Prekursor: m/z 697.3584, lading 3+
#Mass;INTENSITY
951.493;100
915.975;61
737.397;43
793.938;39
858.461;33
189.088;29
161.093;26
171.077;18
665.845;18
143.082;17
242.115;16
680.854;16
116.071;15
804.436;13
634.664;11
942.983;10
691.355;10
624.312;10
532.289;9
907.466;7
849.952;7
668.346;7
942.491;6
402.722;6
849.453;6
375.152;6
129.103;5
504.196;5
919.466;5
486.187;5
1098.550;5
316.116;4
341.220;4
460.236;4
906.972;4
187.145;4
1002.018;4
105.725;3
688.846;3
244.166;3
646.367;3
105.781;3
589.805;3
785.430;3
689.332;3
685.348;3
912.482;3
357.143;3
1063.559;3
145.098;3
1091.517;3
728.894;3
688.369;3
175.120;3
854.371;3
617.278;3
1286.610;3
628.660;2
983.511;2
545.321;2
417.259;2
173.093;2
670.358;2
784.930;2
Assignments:
mz,ion
175.120,y1
417.259,y3
545.321,y4
646.367,y5
804.436,y7
402.722,y7++
919.466,y8
460.236,y8++
1091.517,y10
624.312,y11++
680.854,y12++
737.397,y13++
793.938,y14++
858.461,y15++
915.975,y16++
951.493,y17++
634.664,y17+++
1002.018,y18++
668.346,y18+++
189.088,b2
375.152,b4
504.196,b5
617.278,b6
784.930,y14-H2O++
785.430,y14-NH3++
849.453,y15-H2O++
849.952,y15-NH3++
906.972,y16-H2O++
907.466,y16-NH3++
942.491,y17-H2O++
942.983,y17-NH3++
171.077,b2-H2O
242.115,b3-H2O
357.143,b4-H2O
486.187,b5-H2O
161.093,a2
691.355,precursor-H2O+++
145.098,TA-CO internal
173.093,TA internal
316.116,ADE internal
Ranked matches:
1) STADEIIIRGDDGTTQKNR | 99%
Formula: C84H144N28O34 | Theoretical neutral mass: 2089.0400 Da | Explained intensity: 82% | Bonds covered: 15 of 18 | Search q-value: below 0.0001 | Protein match: DNA-directed RNA polymerase subunit beta (rpoB, A0A8S0VVU2) | Residues: 597-615 | Taxon: Acididesulfobacillus acetoxydans | Measured neutral mass: 2089.053 Da

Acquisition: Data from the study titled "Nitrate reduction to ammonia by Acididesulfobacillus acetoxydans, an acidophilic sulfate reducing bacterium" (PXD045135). Organism(s): Acididesulfobacillus acetoxydans. The proteins had been digested by trypsin. Instrument = Orbitrap Exploris 480; fragmentation = HCD.